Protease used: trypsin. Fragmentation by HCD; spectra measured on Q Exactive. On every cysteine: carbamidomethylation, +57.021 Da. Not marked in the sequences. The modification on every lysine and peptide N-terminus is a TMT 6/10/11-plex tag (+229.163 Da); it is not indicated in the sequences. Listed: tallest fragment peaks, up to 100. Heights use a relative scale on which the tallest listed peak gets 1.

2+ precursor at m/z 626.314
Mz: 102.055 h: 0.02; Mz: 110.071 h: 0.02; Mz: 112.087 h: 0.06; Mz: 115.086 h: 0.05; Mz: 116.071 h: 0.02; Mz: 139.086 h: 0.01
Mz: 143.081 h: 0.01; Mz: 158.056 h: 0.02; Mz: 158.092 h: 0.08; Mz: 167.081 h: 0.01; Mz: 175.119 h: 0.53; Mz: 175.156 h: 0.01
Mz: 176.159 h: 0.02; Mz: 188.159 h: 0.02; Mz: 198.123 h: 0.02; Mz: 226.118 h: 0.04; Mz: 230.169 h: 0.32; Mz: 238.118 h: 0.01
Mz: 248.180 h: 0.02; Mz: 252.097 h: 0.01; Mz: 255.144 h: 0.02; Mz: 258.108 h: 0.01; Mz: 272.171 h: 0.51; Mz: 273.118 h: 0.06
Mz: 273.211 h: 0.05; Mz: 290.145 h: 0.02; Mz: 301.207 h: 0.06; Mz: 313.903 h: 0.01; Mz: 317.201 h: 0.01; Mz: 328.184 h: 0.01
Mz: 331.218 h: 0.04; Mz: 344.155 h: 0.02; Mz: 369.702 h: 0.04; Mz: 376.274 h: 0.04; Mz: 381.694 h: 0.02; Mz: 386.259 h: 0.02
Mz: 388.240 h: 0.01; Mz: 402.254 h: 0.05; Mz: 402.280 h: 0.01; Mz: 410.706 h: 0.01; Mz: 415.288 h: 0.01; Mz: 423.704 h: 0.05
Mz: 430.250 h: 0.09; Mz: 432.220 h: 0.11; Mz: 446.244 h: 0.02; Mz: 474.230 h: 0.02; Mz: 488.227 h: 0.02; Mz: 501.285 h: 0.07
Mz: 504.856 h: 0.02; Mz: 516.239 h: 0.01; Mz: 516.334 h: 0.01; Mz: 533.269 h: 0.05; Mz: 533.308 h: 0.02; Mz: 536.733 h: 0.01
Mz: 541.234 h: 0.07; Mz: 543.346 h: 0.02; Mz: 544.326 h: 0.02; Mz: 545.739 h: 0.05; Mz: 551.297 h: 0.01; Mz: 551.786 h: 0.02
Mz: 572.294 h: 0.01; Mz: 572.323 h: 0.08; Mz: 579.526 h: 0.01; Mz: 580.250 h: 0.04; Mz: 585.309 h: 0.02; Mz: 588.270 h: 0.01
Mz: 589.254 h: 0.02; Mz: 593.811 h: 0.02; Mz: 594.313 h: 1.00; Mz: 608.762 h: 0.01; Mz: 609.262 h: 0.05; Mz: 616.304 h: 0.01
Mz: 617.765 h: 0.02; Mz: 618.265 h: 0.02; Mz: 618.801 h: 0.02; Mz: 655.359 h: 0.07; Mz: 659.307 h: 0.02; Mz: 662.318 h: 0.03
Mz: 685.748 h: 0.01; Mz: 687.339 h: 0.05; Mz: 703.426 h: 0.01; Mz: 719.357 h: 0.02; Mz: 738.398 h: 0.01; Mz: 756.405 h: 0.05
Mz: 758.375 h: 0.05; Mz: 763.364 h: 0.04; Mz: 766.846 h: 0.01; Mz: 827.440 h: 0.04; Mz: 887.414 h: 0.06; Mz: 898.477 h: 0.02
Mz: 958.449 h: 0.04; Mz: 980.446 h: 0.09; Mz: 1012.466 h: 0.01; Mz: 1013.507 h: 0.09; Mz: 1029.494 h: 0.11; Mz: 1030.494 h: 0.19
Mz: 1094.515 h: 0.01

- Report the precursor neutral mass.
  1250.613 Da; that is (m/z − 1.00728) times 2.

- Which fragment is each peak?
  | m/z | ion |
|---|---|
| 175.12 | y1 +R |
| 290.15 | y2 +D |
| 432.22 | y4 +AA |
| 533.27 | y5 +T |
| 301.21 | b1 +A |
| 430.25 | b2 +E |
| 501.29 | b3 +A |
| 572.32 | b4 +A |
| 719.36 | b5 +M(ox) |
| 158.09 | y1-NH3 |
| 273.12 | y2-NH3 |
| 344.16 | y3-NH3 |
| 516.24 | y5-NH3 |
| 616.30 | y6-CH4SO |
| 687.34 | y7-CH4SO |
| 758.38 | y8-CH4SO |
| 887.41 | y9-CH4SO |
| 655.36 | b5-CH4SO |
| 756.41 | b6-CH4SO |
| 827.44 | b7-CH4SO |
| 898.48 | b8-CH4SO |
| 1013.51 | b9-CH4SO |
| 273.21 | a1 |
| 402.25 | a2 |
| 544.33 | a4 |
| 594.31 | prec-CH4SO^2+ |
| 258.11 | internal AAD |
| 102.06 | Imm-E |
| 112.09 | Imm-R-NH3 |
| 230.17 | whole tag |

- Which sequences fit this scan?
  1) AEAAM(ox)TAADR [firm, 99%]

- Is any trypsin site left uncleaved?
  No missed sites.

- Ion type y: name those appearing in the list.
  y1, y2, y4 and y5.

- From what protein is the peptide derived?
  Ubiquitin carboxyl-terminal hydrolase 30 (USP30, Q70CQ3), residues 6 to 15.